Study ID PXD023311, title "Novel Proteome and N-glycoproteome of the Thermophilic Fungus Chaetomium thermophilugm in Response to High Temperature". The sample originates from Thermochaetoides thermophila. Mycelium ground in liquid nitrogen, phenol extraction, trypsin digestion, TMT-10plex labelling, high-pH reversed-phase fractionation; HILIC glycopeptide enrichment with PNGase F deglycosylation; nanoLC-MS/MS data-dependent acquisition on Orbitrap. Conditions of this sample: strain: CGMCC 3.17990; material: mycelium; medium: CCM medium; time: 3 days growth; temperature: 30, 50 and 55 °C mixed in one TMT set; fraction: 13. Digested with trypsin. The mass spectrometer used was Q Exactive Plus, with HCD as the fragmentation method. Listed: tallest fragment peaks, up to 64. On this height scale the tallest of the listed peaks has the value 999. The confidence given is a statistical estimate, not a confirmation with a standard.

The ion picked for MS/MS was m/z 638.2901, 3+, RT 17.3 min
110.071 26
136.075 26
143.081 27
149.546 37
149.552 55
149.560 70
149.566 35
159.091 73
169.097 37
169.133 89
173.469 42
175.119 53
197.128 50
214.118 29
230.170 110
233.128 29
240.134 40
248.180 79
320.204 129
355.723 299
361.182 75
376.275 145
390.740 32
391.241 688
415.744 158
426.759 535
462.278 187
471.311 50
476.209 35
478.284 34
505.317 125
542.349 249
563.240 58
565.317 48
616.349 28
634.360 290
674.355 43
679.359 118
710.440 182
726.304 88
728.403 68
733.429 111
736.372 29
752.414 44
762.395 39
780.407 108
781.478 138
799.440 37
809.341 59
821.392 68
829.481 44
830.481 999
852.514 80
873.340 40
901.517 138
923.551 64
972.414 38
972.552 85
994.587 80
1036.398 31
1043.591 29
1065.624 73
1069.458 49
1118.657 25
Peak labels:
b(4) 679.359
whole tag 230.170
b(5) 780.407
y(6) 726.304
y(3) 361.182
y(7)-64 809.341
y(5) 563.240
y(1) 175.119
y(9)-64 1069.458
b(3) 565.317
a(5) 752.414
y(7) 873.340
b(5)-18 762.395
y(4) 476.209
b(2) 478.284
y(8) 1036.398
immonium Y 136.075
Candidate peptides: {"[+229.1629]-TFSNTPYM[+15.9949]YSN[+0.9840]GER": 0.90}
Modified residues: a TMT 6/10/11-plex tag on the N-terminus, oxidation on M8 and deamidation on N11
Precursor error: -1.4 ppm
Bond coverage: 11 of 13
Observed mass: 1911.848 Da
Residues whose order the peaks leave open: T1-F2, G12-E13